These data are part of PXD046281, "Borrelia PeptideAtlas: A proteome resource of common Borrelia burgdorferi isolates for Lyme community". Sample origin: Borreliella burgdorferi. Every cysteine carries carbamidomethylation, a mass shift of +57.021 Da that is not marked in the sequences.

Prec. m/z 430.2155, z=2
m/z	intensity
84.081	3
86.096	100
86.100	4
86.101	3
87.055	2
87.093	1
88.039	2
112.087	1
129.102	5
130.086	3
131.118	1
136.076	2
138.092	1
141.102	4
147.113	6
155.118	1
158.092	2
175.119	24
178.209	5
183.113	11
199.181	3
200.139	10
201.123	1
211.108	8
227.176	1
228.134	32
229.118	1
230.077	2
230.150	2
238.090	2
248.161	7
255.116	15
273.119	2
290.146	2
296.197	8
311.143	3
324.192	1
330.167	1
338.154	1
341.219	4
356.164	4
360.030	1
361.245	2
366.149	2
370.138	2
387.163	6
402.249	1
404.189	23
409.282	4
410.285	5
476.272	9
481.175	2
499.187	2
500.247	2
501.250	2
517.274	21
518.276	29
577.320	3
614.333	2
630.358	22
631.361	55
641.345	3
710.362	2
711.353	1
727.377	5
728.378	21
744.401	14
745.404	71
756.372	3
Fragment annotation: 175.119 y1 +R, 290.146 y2 +D, 404.189 y3 +N, 517.274 y4 +L, 630.358 y5 +I, 744.401 y6 +N, 230.077 b2 +N[Deamidated]N, 158.092 y1-NH3, 273.119 y2-NH3, 387.163 y3-NH3, 500.247 y4-NH3, 727.377 y6-NH3, 88.039 a1, 341.219 int. NIL, 86.096 L/I immonium, 87.055 N immonium, 112.087 R-NH3 immonium
Peptide: N[Deamidated]NILNDR
How sure: more likely than not
Alternative assignments: NN[Deamidated]ILNDR - less likely
Too few site-determining ions to place the modification firmly.